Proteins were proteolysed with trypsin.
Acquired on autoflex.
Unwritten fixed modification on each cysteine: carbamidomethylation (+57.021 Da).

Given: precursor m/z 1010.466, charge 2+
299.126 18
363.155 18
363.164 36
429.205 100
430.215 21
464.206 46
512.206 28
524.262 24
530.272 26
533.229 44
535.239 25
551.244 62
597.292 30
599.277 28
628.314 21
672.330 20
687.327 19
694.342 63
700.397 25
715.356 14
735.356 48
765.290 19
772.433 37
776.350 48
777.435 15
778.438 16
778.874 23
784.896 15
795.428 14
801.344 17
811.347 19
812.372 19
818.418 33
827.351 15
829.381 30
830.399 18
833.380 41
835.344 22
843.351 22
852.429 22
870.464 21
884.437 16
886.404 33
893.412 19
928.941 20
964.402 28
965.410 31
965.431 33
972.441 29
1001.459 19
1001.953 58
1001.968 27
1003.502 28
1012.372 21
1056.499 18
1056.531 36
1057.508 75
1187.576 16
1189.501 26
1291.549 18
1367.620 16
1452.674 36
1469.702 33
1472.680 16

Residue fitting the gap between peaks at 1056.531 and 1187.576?
Delta = 131.045; match: methionine (M) (residue mass 131.040).

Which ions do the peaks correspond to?
b_3+ (363.164) | y_4+ (429.205) | b_4+ (464.206) | b_5-H2O+ (533.229) | b_5+ (551.244) | y_6+ (597.292) | PQHPPA internal (628.314) | y_7+ (694.342) | y_14++ (735.356) | b_7+ (776.350) | y_15++ (778.874) | y_16++ (829.381) | b_8+ (833.380) | y_17++ (893.412) | y_18++ (928.941) | b_9+ (964.402) | b_9+ isotope (965.410) | precursor-H2O++ (1001.459) | precursor-NH3++ (1001.953) | precursor-H2O++ isotope (1001.968) | y_10+ (1056.531) | y_11+ (1187.576) | b_11+ (1189.501) | y_14-NH3+ (1452.674) | y_14+ (1469.702)

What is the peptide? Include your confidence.
YAQTSPQGMPQHPPAPQGQ
Certainty: 99%

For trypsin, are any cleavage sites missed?
Missed sites: 0.

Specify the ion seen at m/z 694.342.
At m/z 694.342: y_7+, corresponding to the last 7 residues (PPAPQGQ), charge 1+.

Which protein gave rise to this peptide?
Far upstream element-binding protein 1 (FUBP1, Q96AE4), residues 626 to 644.